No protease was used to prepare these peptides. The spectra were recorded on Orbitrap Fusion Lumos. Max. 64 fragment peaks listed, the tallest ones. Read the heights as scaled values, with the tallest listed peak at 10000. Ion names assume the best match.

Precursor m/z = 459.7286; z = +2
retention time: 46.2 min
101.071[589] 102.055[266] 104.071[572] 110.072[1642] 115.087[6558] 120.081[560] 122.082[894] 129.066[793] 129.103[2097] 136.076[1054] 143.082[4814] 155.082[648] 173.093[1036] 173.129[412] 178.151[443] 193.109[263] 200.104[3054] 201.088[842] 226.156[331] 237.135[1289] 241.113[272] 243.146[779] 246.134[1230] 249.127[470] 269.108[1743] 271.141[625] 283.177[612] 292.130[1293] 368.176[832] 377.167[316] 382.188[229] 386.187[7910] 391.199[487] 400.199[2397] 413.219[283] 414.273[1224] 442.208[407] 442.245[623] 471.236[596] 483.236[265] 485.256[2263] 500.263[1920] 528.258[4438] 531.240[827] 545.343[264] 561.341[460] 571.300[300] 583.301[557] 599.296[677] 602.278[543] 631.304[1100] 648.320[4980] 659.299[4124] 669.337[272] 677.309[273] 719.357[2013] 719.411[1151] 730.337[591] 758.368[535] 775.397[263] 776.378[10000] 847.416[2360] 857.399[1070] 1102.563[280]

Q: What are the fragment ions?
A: int AG-CO = 101.07, imm H = 110.07, a2 = 115.09, int AG = 129.07, imm Y = 136.08, b2 = 143.08, b3 = 200.10, int VH = 237.14, int HM-CO = 241.11, a4 = 243.15, y2 = 249.13, int HM = 269.11, b4 = 271.14, int GAY = 292.13, y3-H2O = 368.18, y3 = 386.19, int GAYV = 391.20, int YVH = 400.20, int AYVH = 471.24, y4 = 485.26, int YVHM = 531.24, y5 = 648.32, y6 = 719.36, y7 = 776.38, y8 = 847.42

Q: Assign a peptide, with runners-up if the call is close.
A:
1. AAGAYVHMV [0.99]

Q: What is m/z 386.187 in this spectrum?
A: Assignment for m/z 386.187: y3, i.e. the last 3 residues (HMV), charge 1+.

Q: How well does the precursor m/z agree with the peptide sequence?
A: By calculation the m/z is 459.7287, which means an error of -0.3 ppm.